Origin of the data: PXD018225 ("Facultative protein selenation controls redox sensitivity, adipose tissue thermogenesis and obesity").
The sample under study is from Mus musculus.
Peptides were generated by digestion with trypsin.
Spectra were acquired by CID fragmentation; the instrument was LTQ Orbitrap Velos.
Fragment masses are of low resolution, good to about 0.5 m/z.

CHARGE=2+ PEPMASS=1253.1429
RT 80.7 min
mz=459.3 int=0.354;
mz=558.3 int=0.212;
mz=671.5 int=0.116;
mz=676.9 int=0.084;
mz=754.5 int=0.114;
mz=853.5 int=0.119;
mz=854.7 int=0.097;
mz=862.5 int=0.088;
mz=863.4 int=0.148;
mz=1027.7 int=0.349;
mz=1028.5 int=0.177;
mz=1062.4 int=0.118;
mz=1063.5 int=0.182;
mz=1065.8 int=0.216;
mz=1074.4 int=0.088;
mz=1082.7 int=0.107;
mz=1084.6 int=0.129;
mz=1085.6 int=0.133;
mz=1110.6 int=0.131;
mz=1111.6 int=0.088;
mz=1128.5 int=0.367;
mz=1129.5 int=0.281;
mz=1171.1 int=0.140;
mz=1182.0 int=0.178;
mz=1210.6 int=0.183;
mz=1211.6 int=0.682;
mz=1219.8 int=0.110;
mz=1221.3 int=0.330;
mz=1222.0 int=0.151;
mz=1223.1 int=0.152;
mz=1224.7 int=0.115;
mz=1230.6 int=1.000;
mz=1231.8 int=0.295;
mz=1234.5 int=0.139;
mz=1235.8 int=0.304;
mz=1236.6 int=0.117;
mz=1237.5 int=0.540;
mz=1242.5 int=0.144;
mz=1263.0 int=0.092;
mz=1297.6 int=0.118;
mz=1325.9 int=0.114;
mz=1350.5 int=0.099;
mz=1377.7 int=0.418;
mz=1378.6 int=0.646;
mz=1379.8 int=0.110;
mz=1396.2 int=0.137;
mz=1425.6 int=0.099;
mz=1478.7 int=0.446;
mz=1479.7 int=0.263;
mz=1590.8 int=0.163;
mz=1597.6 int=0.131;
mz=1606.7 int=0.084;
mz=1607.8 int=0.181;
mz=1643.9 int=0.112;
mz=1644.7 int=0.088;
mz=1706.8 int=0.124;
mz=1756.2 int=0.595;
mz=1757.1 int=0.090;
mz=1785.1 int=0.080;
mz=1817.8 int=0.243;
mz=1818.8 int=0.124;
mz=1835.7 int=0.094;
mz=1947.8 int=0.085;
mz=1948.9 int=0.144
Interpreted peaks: 459.3 [b2], 558.3 [b3], 671.5 [b4], 853.5 [y16++], 862.5 [y8], 1027.7 [b7], 1028.5 [b7 isotope], 1062.4 [y10], 1110.6 [b8-H2O], 1128.5 [b8], 1129.5 [b8 isotope], 1377.7 [y13], 1478.7 [y14], 1479.7 [y14 isotope], 1606.7 [y15], 1643.9 [b13], 1644.7 [b13 isotope]
ID: [+229.1629]-NDVIT[+27.9949]VQTPAFAESVTEGDVR, probability 0.30